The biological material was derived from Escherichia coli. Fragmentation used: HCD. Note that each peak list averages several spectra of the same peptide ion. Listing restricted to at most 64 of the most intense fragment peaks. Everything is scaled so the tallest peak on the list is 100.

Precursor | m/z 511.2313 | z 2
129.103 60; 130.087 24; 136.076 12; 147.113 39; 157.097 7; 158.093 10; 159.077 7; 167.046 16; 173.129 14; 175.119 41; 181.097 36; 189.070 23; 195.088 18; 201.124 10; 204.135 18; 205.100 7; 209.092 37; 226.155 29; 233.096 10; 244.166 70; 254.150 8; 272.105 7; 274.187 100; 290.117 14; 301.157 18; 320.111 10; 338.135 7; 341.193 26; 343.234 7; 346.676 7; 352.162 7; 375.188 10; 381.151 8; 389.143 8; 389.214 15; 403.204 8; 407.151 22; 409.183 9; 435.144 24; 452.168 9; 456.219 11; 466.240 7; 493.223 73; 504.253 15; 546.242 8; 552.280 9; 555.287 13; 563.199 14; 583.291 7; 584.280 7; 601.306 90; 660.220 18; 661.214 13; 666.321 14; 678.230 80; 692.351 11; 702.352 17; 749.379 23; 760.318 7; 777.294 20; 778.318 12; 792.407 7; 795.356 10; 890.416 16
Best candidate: MGMTPTGNGR [0.99]
Calculated mass: 1020.4481 Da
Matched intensity: 20%
Protein match: Metalloprotease TldD (tldD, P0AGG8)
Residues: 342-351
Protein's organism: Escherichia coli
Residues whose order the peaks leave open: G7-G9
Fragment ions: y(1)-17 = 158.093, y(1) = 175.119, b(2) = 189.070, y(6)^2+ = 301.157, b(3) = 320.111, y(4) = 403.204, y(5) = 504.253, y(6)-18 = 583.291, y(6)-17 = 584.280, y(6) = 601.306, y(7) = 702.352, y(9) = 890.416